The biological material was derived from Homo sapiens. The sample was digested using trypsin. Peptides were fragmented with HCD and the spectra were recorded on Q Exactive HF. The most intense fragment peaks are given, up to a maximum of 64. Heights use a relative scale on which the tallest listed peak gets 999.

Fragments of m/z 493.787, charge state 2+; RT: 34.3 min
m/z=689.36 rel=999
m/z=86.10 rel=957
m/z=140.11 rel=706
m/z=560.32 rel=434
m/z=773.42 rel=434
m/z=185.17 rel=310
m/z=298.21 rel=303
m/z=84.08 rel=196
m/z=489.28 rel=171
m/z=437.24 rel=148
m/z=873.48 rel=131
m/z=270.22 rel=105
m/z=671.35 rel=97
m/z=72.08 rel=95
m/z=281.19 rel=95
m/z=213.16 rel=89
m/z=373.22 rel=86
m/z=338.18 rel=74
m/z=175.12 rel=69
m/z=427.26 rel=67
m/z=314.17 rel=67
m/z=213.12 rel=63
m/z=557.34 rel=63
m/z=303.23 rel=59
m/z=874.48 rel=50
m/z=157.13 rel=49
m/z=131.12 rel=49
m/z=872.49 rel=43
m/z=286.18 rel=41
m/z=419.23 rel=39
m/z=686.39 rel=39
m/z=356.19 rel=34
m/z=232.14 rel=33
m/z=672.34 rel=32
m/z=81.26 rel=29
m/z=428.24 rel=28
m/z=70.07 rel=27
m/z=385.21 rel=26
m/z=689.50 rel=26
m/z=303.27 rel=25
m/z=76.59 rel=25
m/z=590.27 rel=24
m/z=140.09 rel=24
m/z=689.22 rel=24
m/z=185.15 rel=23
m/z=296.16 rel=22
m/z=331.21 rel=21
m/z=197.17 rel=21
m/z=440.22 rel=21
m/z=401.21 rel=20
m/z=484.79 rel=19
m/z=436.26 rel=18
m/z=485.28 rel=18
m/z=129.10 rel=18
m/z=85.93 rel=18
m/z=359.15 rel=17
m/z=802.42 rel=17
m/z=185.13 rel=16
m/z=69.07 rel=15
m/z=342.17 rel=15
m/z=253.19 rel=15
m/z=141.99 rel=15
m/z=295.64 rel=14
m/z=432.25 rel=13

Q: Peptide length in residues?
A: The peptide has 9 residues.

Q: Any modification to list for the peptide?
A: Modified: yes (propionylation on K2).

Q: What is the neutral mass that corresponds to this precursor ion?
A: 985.559 Da. Working: subtract the proton mass 1.00728 from the m/z, then multiply by 2.

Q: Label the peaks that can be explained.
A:
- 175.12: y_1 +R
- 232.14: y_2 +G
- 331.21: y_3 +V
- 432.25: y_4 +T
- 489.28: y_5 +G
- 560.32: y_6 +A
- 689.36: y_7 +E
- 873.48: y_8 +K[+56.0262]
- 437.24: y_8^2
- 298.21: b_2 +LK[+56.0262]
- 427.26: b_3 +E
- 671.35: y_7-H2O
- 672.34: y_7-NH3
- 428.24: y_8-H2O^2
- 281.19: b_2-NH3
- 270.22: a_2
- 484.79: parent-H2O^2
- 485.28: parent-NH3^2
- 286.18: int. K[+56.0262]E-CO
- 296.16: int. K[+56.0262]E-H2O
- 314.17: int. K[+56.0262]E
- 385.21: int. K[+56.0262]EA
- 72.08: immonium V
- 86.10: immonium L/I

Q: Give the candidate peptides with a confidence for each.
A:
1) LK[+56.0262]EAGTVGR - good

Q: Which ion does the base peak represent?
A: The peak at m/z 689.36 is y_7: the last 7 residues (EAGTVGR), charge 1+.

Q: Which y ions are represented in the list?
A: y1, y2, y3, y4, y5, y6, y7 and y8.